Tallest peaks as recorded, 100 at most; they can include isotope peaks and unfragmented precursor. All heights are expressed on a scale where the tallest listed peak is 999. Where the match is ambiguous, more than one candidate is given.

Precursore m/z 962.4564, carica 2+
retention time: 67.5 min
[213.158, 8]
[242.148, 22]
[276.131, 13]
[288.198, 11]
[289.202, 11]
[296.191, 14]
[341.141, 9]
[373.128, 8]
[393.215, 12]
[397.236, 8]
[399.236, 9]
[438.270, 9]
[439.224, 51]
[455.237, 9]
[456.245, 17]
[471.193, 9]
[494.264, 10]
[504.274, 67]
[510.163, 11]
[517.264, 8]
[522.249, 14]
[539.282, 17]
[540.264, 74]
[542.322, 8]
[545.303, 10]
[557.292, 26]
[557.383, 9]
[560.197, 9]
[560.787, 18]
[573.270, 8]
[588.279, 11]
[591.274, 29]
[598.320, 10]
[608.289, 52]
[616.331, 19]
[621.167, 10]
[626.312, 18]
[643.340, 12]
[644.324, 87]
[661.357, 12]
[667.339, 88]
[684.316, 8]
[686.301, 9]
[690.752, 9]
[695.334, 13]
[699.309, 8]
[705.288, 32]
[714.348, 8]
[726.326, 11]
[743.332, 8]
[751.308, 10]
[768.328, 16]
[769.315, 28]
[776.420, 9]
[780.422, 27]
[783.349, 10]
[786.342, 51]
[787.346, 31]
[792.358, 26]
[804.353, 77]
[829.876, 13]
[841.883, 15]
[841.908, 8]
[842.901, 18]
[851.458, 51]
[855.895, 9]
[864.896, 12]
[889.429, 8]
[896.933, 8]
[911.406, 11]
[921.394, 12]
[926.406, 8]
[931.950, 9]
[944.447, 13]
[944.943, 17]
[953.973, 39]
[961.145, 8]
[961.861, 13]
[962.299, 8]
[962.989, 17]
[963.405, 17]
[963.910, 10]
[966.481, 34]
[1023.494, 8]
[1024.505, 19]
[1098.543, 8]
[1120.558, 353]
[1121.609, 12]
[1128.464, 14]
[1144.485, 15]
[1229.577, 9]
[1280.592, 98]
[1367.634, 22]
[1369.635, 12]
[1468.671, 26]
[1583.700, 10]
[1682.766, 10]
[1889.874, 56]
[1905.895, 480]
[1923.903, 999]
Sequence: QLVDTSC(cam)PGDALYSEIR 99%
Formula: C81H130N22O30S
Explained intensity: 64%
Backbone bonds with an ion: 13 of 16
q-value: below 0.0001
Order not fixed by the main ion series: Q1-L2, S14-E15, I16-R17
Peaks accounted for: 242.148 [b2+] | 288.198 [y2+] | 399.236 [y3-H2O+] | 439.224 [b4-NH3+] | 456.245 [b4+] | 504.274 [y4+] | 539.282 [b5-H2O+] | 540.264 [b5-NH3+] | 557.292 [b5+] | 560.787 [y10++] | 616.331 [a6+] | 626.312 [b6-H2O+] | 644.324 [b6+] | 667.339 [y5+] | 684.316 [y12++] | 726.326 [y13-NH3++] | 780.422 [y6+] | 783.349 [y14-H2O++] | 786.342 [b7-H2O+] | 787.346 [b7-H2O+ isotope] | 792.358 [y14++] | 804.353 [b7+] | 841.883 [y15++] | 851.458 [y7+] | 889.429 [y16-H2O++] | 966.481 [y8+] | 1023.494 [y9+] | 1120.558 [y10+] | 1144.485 [b11+] | 1280.592 [y11+] | 1367.634 [y12+] | 1468.671 [y13+] | 1583.700 [y14+] | 1682.766 [y15+] | 1923.903 [precursor+]

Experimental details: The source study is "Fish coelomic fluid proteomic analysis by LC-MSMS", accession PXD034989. The proteins underwent trypsin digestion. Recorded on timsTOF Pro.